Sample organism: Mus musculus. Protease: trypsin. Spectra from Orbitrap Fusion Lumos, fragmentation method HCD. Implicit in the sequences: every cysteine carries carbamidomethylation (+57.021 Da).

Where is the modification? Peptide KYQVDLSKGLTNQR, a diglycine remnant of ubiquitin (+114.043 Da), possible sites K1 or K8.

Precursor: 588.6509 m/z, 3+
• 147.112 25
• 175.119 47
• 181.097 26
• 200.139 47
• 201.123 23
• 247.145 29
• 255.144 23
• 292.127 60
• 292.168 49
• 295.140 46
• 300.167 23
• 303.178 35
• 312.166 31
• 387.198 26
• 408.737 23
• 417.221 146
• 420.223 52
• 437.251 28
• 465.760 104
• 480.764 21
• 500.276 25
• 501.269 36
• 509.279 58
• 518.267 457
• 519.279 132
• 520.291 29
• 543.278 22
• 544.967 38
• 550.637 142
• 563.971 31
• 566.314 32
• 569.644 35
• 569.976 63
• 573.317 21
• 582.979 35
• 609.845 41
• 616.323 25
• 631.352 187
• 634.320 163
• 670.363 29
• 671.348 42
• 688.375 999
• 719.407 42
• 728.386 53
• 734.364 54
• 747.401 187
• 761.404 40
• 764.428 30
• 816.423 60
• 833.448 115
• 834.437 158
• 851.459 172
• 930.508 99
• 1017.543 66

The peptide is KYQVDLSK(gg)GLTNQR; the site is K8. b5 at 634.320, b6 at 747.401 and b7 at 834.437: consistent with K8, not with K1.

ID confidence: very strong
Labelled peaks:
- y1, 175.119
- y2, 303.178
- y3, 417.221
- y4, 518.267
- y5, 631.352
- y6, 688.375
- y7, 930.508
- y7++, 465.760
- y8, 1017.543
- y8++, 509.279
- b2, 292.168
- b3, 420.223
- b5, 634.320
- b6, 747.401
- b7, 834.437
- y6-H2O, 670.363
- y6-NH3, 671.348
- y8-H2O++, 500.276
- y12-NH3++, 728.386
- b7-H2O, 816.423
- a6, 719.407
- p-NH3+++, 582.979
- LS internal, 201.123
- YQ internal, 292.127
- K(gg)G internal, 300.167
- SK(gg)G internal, 387.198